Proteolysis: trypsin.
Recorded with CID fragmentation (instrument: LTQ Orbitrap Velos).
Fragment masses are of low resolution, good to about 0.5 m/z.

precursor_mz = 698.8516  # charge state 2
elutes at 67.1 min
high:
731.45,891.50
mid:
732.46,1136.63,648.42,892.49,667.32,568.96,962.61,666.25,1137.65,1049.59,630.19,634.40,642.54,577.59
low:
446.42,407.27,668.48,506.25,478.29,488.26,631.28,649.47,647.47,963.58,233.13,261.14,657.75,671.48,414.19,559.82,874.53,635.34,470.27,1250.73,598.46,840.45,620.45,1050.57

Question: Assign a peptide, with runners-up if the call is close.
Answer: LFSSAC[Carbamidomethyl]PGGIM[Oxidation]LK
Certainty: confident, 99%

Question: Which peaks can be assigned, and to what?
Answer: 233.13: a2, 261.14: b2, 446.42: y8^2+, 478.29: a5, 488.26: b5-H2O, 506.25: b5, 559.82: y11-H2O^2+, 568.96: y11^2+, 577.59: y5, 634.40: y6, 635.34: y6 iso1, 642.54: y12^2+, 648.42: b6-H2O, 649.47: b6-H2O iso1, 666.25: b6, 731.45: y7, 732.46: y7 iso1, 874.53: y8-NH3, 891.50: y8, 892.49: y8 iso1, 962.61: y9, 963.58: y9 iso1, 1049.59: y10, 1050.57: y10 iso1, 1136.63: y11, 1250.73: b12

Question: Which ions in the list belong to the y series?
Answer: y5, y6, y7, y8, y9, y10, y11 and y12.

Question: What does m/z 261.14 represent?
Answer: m/z 261.14 is assigned as b2, that is, the first 2 residues (LF), charge 1+.

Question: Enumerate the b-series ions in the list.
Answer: b2, b5, b6 and b12.

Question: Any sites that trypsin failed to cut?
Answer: None were missed.